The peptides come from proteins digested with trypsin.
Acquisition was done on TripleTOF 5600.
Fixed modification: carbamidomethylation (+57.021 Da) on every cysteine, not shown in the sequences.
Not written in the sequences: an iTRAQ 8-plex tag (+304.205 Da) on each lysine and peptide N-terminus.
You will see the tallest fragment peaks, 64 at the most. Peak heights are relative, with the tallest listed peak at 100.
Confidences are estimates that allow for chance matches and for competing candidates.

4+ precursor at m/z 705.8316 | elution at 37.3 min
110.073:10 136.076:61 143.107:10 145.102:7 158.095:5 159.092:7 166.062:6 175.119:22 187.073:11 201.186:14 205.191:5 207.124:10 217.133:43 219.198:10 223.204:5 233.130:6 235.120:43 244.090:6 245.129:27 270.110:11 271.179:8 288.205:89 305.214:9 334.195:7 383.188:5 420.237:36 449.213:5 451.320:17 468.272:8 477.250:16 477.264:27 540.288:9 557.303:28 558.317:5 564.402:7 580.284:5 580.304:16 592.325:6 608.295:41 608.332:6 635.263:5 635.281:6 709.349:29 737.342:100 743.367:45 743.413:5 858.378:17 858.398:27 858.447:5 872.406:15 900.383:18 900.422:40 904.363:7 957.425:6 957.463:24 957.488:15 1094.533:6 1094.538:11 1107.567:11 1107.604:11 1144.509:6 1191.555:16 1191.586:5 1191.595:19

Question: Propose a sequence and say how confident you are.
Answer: DGMEYPFIGEGEPHVDGEPGDLR
Certainty: 99%

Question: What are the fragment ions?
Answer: 110.07 is immonium H; 136.08 is immonium Y; 158.10 is y1-NH3; 175.12 is y1; 187.07 is internal GE; 207.12 is internal PH-CO; 217.13 is internal PF-CO; 235.12 is internal PH; 245.13 is internal PF; 270.11 is internal PGD; 271.18 is y2-NH3; 288.21 is y2; 305.21 is tag ion; 420.24 is b1; 449.21 is internal PHVD; 477.26 is b2; 540.29 is y5-NH3; 557.30 is y5; 580.30 is a3; 608.30 is b3; 635.28 is internal PHVDGE; 709.35 is a4; 737.34 is b4; 743.37 is y7; 858.40 is y8; 900.42 is b5; 957.46 is y9; 1094.53 is y10; 1144.51 is b7; 1191.59 is y11

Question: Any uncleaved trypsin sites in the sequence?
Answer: The peptide contains none.

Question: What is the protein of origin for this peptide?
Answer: DnaJ homolog subfamily B member 11 (DNAJB11, A0ABI7Z6K5), residues 218 to 240.